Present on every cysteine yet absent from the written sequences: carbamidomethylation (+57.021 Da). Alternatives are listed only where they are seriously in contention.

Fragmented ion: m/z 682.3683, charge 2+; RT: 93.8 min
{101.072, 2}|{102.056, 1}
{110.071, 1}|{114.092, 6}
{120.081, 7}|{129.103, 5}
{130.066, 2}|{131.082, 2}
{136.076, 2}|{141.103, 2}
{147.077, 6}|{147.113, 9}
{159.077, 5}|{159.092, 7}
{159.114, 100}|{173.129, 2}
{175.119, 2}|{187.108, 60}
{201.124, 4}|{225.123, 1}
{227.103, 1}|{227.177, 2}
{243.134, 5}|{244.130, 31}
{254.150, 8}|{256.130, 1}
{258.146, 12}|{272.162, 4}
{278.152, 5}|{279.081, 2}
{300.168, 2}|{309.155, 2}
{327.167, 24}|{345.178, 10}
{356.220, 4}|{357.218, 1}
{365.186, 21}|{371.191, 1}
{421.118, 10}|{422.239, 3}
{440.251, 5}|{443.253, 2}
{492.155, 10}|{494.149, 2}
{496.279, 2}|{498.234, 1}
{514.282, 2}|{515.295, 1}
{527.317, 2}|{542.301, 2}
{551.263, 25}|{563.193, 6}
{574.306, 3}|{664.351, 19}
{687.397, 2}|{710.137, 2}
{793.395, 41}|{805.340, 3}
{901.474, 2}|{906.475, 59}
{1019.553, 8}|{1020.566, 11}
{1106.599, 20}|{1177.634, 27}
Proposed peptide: SVASILELWSMK
Confidence: near certain, 99%
Next best: none close
Monoisotopic mass: 1362.7217 Da
Error: +0.2 ppm
Share of listed intensity explained: 79%
Cleavages seen: 10 of 11
From protein: Dynein axonemal heavy chain 7 (Dhc36C, A0A6H2EJG3)
Organism: Drosophila melanogaster
Neutral mass: 1362.722 Da
Fragment ions: a(2) = 159.114, b(2) = 187.108, y(7) = 906.475, y(6) = 793.395, y(10) = 1177.634, y(4) = 551.263, b(4)-H2O = 327.167, y(3) = 365.186, y(9) = 1106.599, y(5) = 664.351, b(3) = 258.146, b(4) = 345.178, y(1) = 147.113, int(ASI-H2O) = 254.150, y(8) = 1019.553, immonium W = 159.092, y(2) = 278.152, b(5)-H2O = 440.251, y(1)-H2O = 129.103, int(LE) = 243.134, int(AS) = 159.077, int(ASI) = 272.162, int(SI) = 201.124, int(ILE) = 356.220, int(SI-CO) = 173.129, int(LELW) = 542.301, int(AS-CO) = 131.082, int(SILE) = 443.253, int(IL) = 227.177, immonium E = 102.056, int(LE-H2O) = 225.123

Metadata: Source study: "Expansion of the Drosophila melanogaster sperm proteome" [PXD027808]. Material from Drosophila melanogaster was analysed. The sample: strain: w1118; material: sperm from seminal vesicles; time: 7 days old; medium: cornmeal medium. Protease used: trypsin. These spectra were measured on Q Exactive.